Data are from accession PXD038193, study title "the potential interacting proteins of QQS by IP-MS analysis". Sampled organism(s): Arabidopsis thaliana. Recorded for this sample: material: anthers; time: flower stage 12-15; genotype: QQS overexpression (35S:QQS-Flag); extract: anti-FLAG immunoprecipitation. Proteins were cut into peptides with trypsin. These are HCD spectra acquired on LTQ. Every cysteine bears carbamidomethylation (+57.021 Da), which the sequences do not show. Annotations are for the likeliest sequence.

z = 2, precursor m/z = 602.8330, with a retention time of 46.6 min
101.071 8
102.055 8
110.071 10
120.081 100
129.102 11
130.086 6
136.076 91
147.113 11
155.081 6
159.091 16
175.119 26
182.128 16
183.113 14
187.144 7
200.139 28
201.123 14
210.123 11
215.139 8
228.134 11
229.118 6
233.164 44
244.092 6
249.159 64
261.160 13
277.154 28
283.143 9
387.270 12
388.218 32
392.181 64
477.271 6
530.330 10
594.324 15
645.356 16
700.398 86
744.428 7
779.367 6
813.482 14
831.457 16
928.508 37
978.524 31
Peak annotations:
- y1, 175.119
- y3, 387.270
- y6, 700.398
- y7, 813.482
- y8, 928.508
- b2, 277.154
- b3, 392.181
- a2, 249.159
- parent-NH3++, 594.324
- internal-LD-CO, 201.123
- internal-LD, 229.118
- imm(Y), 136.076
Peptide: YLDIPTDVLR
Match confidence: 99%
Other contenders: none found
Mods: none | Elemental formula: C55H89N13O17 | Calculated monoisotopic mass: 1203.6499 Da | Precursor mass error: +1.3 ppm | Matched intensity: 49% | Bond coverage: 5 of 9 | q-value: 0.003 | Observed mass: 1203.651 Da